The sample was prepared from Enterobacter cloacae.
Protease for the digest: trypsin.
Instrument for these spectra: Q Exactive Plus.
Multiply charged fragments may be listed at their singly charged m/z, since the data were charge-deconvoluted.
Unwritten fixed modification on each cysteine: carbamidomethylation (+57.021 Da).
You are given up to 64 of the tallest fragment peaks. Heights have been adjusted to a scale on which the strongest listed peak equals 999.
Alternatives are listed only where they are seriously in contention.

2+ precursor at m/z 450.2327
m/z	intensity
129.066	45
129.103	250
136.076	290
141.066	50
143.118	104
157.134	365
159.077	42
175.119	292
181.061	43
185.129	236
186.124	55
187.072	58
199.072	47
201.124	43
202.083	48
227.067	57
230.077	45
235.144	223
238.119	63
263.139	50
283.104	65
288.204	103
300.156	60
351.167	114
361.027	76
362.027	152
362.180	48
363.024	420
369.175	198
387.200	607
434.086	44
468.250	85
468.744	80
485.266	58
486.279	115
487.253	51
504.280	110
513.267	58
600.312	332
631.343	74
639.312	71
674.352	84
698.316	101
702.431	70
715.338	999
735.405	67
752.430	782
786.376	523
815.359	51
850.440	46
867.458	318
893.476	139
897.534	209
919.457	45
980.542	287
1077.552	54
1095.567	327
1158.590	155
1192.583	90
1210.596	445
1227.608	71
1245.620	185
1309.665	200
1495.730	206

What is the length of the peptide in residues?
Its length is 8 residues.

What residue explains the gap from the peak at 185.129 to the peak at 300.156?
The peaks are 115.027 apart, matching aspartate (D) with residue mass 115.027.

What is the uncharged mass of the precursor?
898.451 Da. Working: subtract the proton mass 1.00728 from the m/z, then multiply by 2.

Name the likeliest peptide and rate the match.
LADNVPDR 0.98

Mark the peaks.
y(1) 175.119, y(3) 387.200, y(5) 600.312, y(6) 715.338, y(7) 786.376, b(2) 185.129, b(3) 300.156, b(5) 513.267, y(6)-NH3 698.316, a(2) 157.134

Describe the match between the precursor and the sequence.
The calculated m/z comes out at 450.2327, for an error of 0.0 ppm.

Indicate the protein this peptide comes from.
Glutathione S-transferase (TUM16652_02920, A0ABD0BNZ3), residues 73 to 80; it is shared, with other genes numbering 2.